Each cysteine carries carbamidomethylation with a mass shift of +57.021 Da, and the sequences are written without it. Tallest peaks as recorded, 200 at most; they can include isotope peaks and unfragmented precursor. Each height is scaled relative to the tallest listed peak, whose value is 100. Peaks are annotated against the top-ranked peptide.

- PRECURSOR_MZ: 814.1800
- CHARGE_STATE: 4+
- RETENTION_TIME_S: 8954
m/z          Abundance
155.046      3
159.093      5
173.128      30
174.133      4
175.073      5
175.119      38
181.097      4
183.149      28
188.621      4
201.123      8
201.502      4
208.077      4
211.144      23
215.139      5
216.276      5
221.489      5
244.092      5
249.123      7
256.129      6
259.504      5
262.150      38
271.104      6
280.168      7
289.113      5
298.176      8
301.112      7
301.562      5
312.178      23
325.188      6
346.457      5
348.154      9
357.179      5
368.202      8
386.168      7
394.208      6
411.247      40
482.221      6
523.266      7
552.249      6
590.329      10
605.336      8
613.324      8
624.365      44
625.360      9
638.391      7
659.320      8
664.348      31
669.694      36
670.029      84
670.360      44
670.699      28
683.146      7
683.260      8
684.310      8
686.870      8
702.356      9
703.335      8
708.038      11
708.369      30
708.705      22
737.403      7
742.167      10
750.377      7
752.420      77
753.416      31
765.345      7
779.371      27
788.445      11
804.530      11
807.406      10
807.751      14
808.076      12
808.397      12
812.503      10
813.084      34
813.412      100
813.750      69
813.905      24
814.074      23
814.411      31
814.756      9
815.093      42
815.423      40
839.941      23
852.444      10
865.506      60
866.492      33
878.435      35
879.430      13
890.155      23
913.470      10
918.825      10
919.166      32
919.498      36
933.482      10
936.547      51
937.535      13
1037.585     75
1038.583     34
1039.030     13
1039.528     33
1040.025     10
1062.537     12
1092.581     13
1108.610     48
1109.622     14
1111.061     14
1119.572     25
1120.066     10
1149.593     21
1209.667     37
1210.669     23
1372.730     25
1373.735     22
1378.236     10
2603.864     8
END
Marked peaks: y(1) at 175.119 | y(2) at 312.178 | y(3) at 411.247 | y(5) at 624.365 | y(6) at 752.420 | y(7) at 865.506 | y(8) at 936.547 | y(9) at 1037.585 | y(10) at 1108.610 | y(11) at 1209.667 | y(11)++ at 605.336 | y(12) at 1372.730 | y(12)++ at 686.870 | y(13)++ at 737.403 | y(23)+++ at 852.444 | y(24)+++ at 890.155 | y(25)++ at 1378.236 | y(25)+++ at 919.166 | b(2) at 175.073 | b(3) at 289.113 | b(4) at 386.168 | y(6)-NH3++ at 368.202 | b(3)-H2O at 271.104 | b(5)-NH3 at 482.221 | int(LS-CO) at 173.128 | int(PL-CO) at 183.149 | int(LS) at 201.123 | int(PL) at 211.144 | int(FT) at 249.123 | int(PLS-H2O) at 280.168 | int(PLS) at 298.176 | int(NPL) at 325.188 | int(LS-CO) 13C at 174.133 | y(6) 13C at 753.416 | y(25)+++ 13C at 919.498 | y(9) 13C at 1038.583 | y(10) 13C at 1109.622 | y(11) 13C at 1210.669 | y(12) 13C at 1373.735
Match: SSNPLSLLASVHQ(deam)LQGFTYTATAIQNVVHR [tentative, 40%] or SSNPLSLLASVHQLQ(deam)GFTYTATAIQNVVHR [tentative, 40%] or SSNPLSLLASVHQLQGFTYTATAIQNVVHR as its M+1 isotope [speculative, 15%]
From protein: Integrin alpha-X (ITGAX, P20702)
Measured neutral mass: 3252.691 Da

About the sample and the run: Sample from Homo sapiens. For digestion, trypsin was used. The fragments were produced by HCD.